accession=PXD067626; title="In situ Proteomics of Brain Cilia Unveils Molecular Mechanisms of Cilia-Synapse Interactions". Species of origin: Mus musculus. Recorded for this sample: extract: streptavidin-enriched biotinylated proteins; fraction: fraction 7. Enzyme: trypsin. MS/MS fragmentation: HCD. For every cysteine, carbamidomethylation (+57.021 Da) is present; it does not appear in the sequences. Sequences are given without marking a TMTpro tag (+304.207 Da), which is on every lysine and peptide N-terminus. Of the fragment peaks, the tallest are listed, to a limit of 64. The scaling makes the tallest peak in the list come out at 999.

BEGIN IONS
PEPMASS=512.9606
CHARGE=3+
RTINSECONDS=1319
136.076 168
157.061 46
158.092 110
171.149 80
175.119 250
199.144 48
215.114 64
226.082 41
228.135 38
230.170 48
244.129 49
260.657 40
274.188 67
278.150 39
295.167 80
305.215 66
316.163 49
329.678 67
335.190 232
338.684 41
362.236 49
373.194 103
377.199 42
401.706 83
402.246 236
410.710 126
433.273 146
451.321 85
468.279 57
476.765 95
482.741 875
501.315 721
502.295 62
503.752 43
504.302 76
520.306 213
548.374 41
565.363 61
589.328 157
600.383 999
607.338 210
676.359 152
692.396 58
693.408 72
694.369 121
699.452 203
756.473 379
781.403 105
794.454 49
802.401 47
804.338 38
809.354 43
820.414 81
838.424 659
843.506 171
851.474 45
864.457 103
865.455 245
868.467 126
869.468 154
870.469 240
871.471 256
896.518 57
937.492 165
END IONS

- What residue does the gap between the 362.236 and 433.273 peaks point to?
  Spacing 71.037 -> alanine (A), residue mass 71.037.

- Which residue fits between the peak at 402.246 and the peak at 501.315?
  Difference 99.069, in line with valine (V) (residue mass 99.068).

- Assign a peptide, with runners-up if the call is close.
  GASSSSGVVVQVR, almost certain

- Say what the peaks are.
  {"y1-17": 158.092, "int. VV-28": 171.149, "y1": 175.119, "int. VV": 199.144, "int. VQ": 228.135, "int. SGV": 244.129, "y2": 274.188, "whole tag": 305.215, "b1": 362.236, "y3": 402.246, "b2": 433.273, "y4": 501.315, "b3-18": 502.295, "b3": 520.306, "b4-18": 589.328, "y5": 600.383, "b4": 607.338, "b5-18": 676.359, "b5": 694.369, "y6": 699.452, "y7": 756.473, "b6": 781.403, "b7-18": 820.414, "b7": 838.424, "y8": 843.506, "b8": 937.492}